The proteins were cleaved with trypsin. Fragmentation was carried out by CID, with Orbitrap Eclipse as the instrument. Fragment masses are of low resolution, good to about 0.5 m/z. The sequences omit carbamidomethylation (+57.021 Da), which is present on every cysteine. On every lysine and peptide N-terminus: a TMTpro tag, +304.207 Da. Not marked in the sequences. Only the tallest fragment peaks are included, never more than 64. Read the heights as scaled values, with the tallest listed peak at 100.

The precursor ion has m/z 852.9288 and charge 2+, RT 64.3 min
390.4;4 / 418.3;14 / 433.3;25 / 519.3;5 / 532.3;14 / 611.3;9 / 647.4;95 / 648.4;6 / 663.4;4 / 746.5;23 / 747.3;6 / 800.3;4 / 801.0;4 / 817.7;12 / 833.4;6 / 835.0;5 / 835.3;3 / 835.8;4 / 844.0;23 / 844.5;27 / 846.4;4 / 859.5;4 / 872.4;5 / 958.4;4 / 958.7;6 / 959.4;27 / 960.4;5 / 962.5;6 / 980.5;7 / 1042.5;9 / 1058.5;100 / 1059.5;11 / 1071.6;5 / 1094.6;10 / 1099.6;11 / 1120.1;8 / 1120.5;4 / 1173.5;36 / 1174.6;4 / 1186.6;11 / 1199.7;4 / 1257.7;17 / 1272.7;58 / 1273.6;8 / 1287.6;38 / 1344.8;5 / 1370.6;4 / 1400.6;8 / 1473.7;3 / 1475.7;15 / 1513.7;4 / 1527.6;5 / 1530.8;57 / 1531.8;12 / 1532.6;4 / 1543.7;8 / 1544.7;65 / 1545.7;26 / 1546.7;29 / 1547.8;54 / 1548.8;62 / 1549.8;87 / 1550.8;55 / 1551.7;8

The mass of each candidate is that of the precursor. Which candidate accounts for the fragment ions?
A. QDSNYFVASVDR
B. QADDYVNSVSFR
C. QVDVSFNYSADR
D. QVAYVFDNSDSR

C: QVDVSFNYSADR. How many b and y ions match? 4 for A, 3 for B, 16 for C and 5 for D.

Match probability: 99%
Fragment ions: b1 at 433.3, b2 at 532.3, y5 at 611.3, b3 at 647.4, b3 M+1 at 648.4, b4 at 746.5, b4 M+1 at 747.3, b5 at 833.4, precursor-H2O²⁺ at 844.0, y7 at 872.4, y8 at 959.4, y8 M+1 at 960.4, b6-H2O at 962.5, b6 at 980.5, y9 at 1058.5, y9 M+1 at 1059.5, b7 at 1094.6, y10 at 1173.5, y10 M+1 at 1174.6, b8 at 1257.7, y11 at 1272.7, y11 M+1 at 1273.6, b9 at 1344.8, b11-NH3 at 1513.7, b11 at 1530.8, b11 M+1 at 1531.8